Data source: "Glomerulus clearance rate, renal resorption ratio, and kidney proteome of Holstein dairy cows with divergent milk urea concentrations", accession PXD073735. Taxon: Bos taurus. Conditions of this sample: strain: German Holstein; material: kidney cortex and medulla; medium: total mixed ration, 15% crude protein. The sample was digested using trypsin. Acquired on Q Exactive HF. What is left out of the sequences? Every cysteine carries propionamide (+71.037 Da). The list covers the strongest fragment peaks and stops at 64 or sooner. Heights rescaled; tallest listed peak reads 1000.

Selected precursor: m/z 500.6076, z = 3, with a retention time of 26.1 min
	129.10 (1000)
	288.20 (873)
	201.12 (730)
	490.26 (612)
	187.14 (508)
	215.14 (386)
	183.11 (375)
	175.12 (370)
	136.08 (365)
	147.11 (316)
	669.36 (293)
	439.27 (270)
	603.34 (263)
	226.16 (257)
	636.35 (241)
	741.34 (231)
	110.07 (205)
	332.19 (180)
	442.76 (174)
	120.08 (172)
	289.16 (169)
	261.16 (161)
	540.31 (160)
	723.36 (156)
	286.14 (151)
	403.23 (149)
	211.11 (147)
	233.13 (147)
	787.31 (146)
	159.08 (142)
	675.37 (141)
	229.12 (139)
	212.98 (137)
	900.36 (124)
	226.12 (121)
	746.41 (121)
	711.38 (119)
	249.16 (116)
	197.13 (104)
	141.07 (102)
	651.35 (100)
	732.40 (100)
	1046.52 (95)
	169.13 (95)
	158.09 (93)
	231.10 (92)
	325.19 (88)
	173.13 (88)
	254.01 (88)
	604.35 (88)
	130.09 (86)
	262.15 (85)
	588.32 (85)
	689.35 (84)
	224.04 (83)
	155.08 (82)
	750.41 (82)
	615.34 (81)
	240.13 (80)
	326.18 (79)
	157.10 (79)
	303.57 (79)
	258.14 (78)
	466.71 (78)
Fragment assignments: 147.11 y1 +K, 261.16 y2 +N, 332.19 y3 +A, 403.23 y4 +A, 490.26 y5 +S, 603.34 y6 +I, 636.35 y13²⁺, 229.12 b2 +EV, 129.10 y1-H2O, 130.09 y1-NH3, 211.11 b2-H2O, 750.41 b8-H2O, 201.12 a2, 240.13 GVT-H2O internal, 258.14 GVT internal, 439.27 PKGGV internal, 540.31 PKGGVT internal
Best hit: EVPKGGVTEISAANK - 95%; alternatively EVPKGGTVEISAANK - 5%
The order of two neighbouring residues is in doubt.
PTMs: none; Chemical formula: C64H110N18O23; Monoisotopic mass: 1498.7991 Da; Precursor error: +1.2 ppm; Neutral mass: 1498.801 Da; Order not shown by the fragments: E1-V2, P3-E9